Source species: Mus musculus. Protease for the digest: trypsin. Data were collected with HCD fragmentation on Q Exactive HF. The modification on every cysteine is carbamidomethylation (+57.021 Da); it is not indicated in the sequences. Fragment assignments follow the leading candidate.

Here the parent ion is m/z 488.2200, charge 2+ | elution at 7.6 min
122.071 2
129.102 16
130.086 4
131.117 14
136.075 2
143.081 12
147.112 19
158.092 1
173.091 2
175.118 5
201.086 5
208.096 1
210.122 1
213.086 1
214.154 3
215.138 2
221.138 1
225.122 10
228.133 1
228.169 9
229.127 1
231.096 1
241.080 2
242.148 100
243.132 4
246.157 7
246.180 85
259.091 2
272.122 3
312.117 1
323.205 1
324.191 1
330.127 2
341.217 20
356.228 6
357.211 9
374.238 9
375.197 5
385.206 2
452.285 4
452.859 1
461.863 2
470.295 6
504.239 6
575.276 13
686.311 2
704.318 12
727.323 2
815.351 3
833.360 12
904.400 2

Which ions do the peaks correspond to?
143.081 -> b2+ | 158.092 -> y1-NH3+ | 175.118 -> y1+ | 229.127 -> y2-NH3+ | 246.157 -> y2+ | 272.122 -> b3+ | 375.197 -> y3+ | 504.239 -> y4+ | 575.276 -> y5+ | 686.311 -> y6-H2O+ | 704.318 -> y6+ | 815.351 -> y7-H2O+ | 833.360 -> y7+ | 904.400 -> y8+

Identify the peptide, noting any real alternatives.
1. AAEEAEEAR [99%]

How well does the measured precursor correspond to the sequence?
We calculate m/z 488.2225, so the error is -5.2 ppm.

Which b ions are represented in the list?
b2 and b3.

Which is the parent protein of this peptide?
Plectin (Plec, Q9QXS1), residues 2234 to 2242.

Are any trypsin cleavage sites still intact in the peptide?
No missed cleavages.